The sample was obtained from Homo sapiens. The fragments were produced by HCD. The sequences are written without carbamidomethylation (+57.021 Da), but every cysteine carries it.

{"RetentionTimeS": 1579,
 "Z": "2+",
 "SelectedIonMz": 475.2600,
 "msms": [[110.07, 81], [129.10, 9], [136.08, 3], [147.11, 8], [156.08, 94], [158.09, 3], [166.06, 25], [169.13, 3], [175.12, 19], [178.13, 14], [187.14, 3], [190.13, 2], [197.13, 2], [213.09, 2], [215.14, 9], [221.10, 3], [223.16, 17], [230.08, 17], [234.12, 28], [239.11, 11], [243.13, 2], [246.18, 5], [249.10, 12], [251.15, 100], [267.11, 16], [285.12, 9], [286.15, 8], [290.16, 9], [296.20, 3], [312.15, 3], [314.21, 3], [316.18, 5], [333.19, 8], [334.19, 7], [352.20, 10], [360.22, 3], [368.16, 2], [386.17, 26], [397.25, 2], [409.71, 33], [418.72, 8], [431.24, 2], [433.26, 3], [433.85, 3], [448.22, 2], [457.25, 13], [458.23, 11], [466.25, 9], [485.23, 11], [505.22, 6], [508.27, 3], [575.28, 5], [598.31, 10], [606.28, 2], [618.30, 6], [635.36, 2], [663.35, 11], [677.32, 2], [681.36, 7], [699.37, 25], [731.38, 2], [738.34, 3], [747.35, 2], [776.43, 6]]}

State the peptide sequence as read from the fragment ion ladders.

For the precursor at m/z 475.2600 in charge state 2+, the neutral mass is 948.505 Da.

The y ladder begins at 19.018 (water plus a proton) and is read from the C-terminus:
y1 156.08: +137.06 = H
y2 285.12: +129.04 = E
y3 386.17: +101.05 = T
y4 485.23: +99.06 = V
y5 598.31: +113.08 = L/I
y6 699.37: +101.06 = T
Last y ion to MH+: 250.14 = a gap, perhaps H + L/I

b fragments, read from the N-terminus, starting with one proton (1.007):
b2 251.15: +250.14 = a gap, perhaps H + L/I
b3 352.20: +101.05 = T

Combined: [250.14 Da]TLVTEH. These steps give only the mass of each gap. Any L could be I.

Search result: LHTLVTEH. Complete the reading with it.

LH weighs 250.143, for the gap of 250.14.
Calculated mass 948.503 Da; observed 948.505 Da.

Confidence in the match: near certain, 99%
Ion assignments:
b2 251.15
y1 156.08
immonium H 110.07
y7-H2O^2 409.71
y3 386.17
y6 699.37
a2 223.16
y2-H2O 267.11
internal HT 239.11
y4 485.23
y5 598.31
b3 352.20
internal TL 215.14
parent-H2O^2 466.25
y2 285.12
y7^2 418.72
b3-H2O 334.19
y6-H2O 681.36
b7-H2O 776.43
internal TL-CO 187.14
internal TLV-H2O 296.20
internal HT-H2O 221.10
internal TLV 314.21
y3-H2O 368.16
internal TL-H2O 197.13